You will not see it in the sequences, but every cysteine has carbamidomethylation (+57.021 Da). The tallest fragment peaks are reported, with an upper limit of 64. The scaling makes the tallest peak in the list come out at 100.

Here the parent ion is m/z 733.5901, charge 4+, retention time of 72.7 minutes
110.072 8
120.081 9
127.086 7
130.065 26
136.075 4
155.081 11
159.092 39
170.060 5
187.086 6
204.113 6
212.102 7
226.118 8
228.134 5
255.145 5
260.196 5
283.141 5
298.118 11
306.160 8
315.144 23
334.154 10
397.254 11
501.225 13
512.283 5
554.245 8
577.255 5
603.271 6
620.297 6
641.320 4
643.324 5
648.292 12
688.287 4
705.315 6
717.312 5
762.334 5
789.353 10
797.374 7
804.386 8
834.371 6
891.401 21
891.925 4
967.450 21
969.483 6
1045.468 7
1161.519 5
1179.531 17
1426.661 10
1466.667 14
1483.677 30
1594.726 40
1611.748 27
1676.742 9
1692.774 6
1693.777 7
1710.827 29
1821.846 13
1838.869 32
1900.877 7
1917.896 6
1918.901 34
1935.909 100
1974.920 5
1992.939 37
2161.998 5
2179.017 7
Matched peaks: no ion series assigned
Suggested sequence: no peptide assigned
Neutral mass: 2930.331 Da

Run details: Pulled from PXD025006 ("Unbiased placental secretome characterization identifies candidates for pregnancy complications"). Sample organism: Mus musculus. Digestion: trypsin. Recorded on Q Exactive.